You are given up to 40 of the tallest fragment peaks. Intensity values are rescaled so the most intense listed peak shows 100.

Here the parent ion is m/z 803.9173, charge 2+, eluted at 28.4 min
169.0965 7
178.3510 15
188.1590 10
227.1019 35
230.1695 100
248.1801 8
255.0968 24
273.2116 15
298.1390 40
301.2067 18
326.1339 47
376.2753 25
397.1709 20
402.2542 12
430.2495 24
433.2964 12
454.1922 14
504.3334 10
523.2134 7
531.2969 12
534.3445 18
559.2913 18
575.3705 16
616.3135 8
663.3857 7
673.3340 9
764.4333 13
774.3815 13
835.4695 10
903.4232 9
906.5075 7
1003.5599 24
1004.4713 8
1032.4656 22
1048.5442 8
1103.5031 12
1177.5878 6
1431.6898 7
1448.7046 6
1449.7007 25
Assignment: [+229.1629]-AEEGGETEAQK[+229.1629]
How sure: firm, 98%
Elemental formula: C61[13C]8H113N15[15N]2O26; Theoretical neutral mass: 1605.8252 Da; Error: -3.2 ppm; Intensity explained: 48%; Bonds covered: 9 of 10; Protein: SH3 domain-binding glutamic acid-rich protein (SH3BGR, P55822); Organism: Homo sapiens; Measured neutral mass: 1605.820 Da
Ions assigned: 230.1695 = whole tag; 273.2116 = a1; 301.2067 = b1; 376.2753 = y1; 402.2542 = a2; 430.2495 = b2; 504.3334 = y2; 531.2969 = a3; 559.2913 = b3; 575.3705 = y3; 616.3135 = b4; 673.3340 = b5; 903.4232 = b7; 1004.4713 = a8; 1032.4656 = b8; 1048.5442 = y8; 1103.5031 = b9; 1177.5878 = y9

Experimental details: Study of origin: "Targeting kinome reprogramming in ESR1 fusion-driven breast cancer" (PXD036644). Species listed for the study: Homo sapiens and Mus musculus. Conditions of this sample: material: patient-derived xenograft tumor; clinical group: ER-positive breast cancer; fraction: 04. Proteins were subjected to digestion with trypsin. Peptides were fragmented with HCD and the spectra were recorded on LTQ Orbitrap.